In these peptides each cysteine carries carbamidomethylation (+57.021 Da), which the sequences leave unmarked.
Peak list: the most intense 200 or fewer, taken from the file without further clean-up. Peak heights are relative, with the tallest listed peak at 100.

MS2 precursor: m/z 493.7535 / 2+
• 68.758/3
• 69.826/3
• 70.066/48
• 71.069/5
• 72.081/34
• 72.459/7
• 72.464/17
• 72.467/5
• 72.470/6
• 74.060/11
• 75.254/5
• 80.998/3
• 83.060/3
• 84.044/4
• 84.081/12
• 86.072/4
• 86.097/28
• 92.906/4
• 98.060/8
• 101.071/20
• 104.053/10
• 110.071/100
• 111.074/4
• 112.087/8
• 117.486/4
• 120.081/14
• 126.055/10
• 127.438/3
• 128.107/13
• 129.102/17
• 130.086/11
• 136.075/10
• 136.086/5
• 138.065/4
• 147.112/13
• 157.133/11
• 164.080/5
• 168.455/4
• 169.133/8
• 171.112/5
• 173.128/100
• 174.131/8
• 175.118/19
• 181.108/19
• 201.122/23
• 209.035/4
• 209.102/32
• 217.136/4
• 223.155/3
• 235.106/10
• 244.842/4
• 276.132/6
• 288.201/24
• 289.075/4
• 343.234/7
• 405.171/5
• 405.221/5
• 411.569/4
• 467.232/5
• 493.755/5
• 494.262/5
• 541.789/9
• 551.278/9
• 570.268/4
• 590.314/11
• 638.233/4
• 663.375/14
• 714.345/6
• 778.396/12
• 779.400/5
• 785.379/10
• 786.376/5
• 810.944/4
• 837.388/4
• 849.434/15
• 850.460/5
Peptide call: HADFVELR 0.99
Modifications: none
Theoretical neutral mass: 985.4981 Da
Intensity explained: 38%
Cleavages seen: 6 of 7
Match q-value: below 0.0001
Protein match: Putative Tol-Pal system protein YbgF (NITMOv2_3693, A0A0K2GGJ8)
Residues: 30-37
Observed mass: 985.492 Da
Stretches of unproven order: F4-V5
Peak identities:
mz,ion
110.071,H immonium
72.081,V immonium
209.102,b2
86.097,L/I immonium
288.201,y2
175.118,y1
181.108,a2
849.434,y7
663.375,y5
120.081,F immonium
778.396,y6
112.087,R-NH3 immonium
493.755,prec^2
779.400,y6+i
570.268,b5
111.074,H immonium+i
84.044,E-H2O immonium

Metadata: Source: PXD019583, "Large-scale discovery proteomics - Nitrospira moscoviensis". The sample analysed here came from Nitrospira moscoviensis. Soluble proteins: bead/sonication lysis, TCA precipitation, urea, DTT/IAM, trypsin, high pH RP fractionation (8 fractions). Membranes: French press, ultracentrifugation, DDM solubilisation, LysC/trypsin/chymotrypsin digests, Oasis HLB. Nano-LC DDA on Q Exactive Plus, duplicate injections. Experimental condition: run type: fraction series; strain: M-1; genome: NZ_CP011801.1; material: cells; medium: NOB mineral salts medium with nitrite; setting: membrane bioreactor, steady state; extract: soluble protein fraction, high pH reversed-phase fractionated; fraction: high pH fraction 8. The proteins were cleaved with trypsin.